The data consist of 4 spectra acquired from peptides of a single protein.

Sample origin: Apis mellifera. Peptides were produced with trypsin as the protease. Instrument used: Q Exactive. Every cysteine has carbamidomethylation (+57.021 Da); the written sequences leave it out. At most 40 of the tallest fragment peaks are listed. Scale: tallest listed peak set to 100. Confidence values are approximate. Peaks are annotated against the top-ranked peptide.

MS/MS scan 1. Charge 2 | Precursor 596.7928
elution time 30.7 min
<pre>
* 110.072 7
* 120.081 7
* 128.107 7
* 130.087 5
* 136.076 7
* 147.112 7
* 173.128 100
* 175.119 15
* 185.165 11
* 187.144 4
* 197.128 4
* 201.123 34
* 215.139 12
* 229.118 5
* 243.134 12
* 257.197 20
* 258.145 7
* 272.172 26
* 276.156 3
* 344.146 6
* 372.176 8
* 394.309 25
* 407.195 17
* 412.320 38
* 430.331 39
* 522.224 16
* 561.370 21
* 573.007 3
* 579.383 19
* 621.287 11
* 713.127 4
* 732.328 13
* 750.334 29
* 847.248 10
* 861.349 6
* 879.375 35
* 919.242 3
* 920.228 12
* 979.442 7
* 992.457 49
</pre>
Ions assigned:
147.11: y1 +K
276.16: y2 +E
407.20: y3 +M
522.22: y4 +D
621.29: y5 +V
750.33: y6 +E
879.38: y7 +E
992.46: y8 +L
201.12: b2 +TV
130.09: y1-17
258.15: y2-18
732.33: y6-18
173.13: a2
215.14: internal LE-28
229.12: internal EV
243.13: internal LE
344.15: internal EVD
372.18: internal LEE
Plausible peptides:
- TVLEEVDMEK [99%]

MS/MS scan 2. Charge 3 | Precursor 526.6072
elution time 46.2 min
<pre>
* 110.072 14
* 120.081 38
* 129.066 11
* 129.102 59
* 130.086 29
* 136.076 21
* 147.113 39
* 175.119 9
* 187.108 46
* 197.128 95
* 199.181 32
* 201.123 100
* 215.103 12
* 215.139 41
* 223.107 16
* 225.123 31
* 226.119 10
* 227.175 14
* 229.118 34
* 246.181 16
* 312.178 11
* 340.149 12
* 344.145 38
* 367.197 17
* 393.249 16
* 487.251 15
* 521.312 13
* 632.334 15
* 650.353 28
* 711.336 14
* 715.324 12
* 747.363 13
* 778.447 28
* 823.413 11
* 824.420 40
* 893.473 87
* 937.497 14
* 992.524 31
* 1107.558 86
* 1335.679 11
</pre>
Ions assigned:
147.11: y1 +K
246.18: y2 +V
393.25: y3 +F
197.13: y3^2
521.31: y4 +Q
650.35: y5 +E
778.45: y6 +K
893.47: y7 +D
1107.56: y9 +DV
1335.68: y11 +DI
129.10: y1-18
130.09: y1-17
632.33: y5-18
225.12: b2-18
340.15: b3-18
215.14: a2
187.11: internal DV-28
201.12: internal LD-28
215.10: internal DV
229.12: internal LD
344.15: internal DID
120.08: imm(F)
Plausible peptides:
- ELDIDVDKEQFVK [99%]

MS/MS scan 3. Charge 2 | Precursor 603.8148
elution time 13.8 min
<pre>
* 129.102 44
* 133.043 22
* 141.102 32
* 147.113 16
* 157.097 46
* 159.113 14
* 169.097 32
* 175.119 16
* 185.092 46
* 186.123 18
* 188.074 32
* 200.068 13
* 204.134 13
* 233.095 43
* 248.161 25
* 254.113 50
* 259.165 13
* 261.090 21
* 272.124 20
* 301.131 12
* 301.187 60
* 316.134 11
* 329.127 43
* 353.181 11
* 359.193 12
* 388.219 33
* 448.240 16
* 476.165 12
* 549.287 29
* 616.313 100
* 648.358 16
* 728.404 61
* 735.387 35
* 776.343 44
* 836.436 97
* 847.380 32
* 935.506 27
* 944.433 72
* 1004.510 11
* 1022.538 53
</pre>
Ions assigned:
147.11: y1 +K
248.16: y2 +T
448.24: y4 +AE
549.29: y5 +T
648.36: y6 +V
735.39: y7 +S
836.44: y8 +T
935.51: y9 +V
1022.54: y10 +S
185.09: b2 +SP
272.12: b3 +S
129.10: y1-18
359.19: y3-18
254.11: b3-18
353.18: b4-18
157.10: a2
Plausible peptides:
- SPSVTSVTAETK [99%]
Probable second peptide in the scan: MEPACPMSPGK (2+, m/z 602.76): y2 204.13, b2 261.09, y3 301.19, y4 388.22, y6 616.31, y7 776.34, y8 847.38, y9 944.43

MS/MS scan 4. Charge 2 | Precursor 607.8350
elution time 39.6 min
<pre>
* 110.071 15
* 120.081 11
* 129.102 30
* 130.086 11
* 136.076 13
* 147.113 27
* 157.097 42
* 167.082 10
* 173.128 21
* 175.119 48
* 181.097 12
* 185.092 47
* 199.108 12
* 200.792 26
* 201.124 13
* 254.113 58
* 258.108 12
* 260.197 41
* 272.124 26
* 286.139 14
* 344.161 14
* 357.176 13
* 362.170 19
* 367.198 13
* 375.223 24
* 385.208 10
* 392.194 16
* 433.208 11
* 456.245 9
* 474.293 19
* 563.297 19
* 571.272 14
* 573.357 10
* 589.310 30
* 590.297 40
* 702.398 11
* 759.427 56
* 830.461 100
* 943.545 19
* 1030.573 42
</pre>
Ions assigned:
147.11: y1 +K
260.20: y2 +L
375.22: y3 +D
474.29: y4 +V
573.36: y5 +V
702.40: y6 +E
759.43: y7 +G
830.46: y8 +A
943.55: y9 +I
1030.57: y10 +S
185.09: b2 +SP
272.12: b3 +S
385.21: b4 +I
456.25: b5 +A
129.10: y1-18
130.09: y1-17
167.08: b2-18
254.11: b3-18
367.20: b4-18
157.10: a2
173.13: internal SI-28
201.12: internal SI
258.11: internal AGE
286.14: internal GEV
357.18: internal AGEV
Plausible peptides:
- SPSIAGEVVDLK [99%]

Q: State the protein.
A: Microtubule-associated protein futsch (LOC725131, A0A7M7SP15).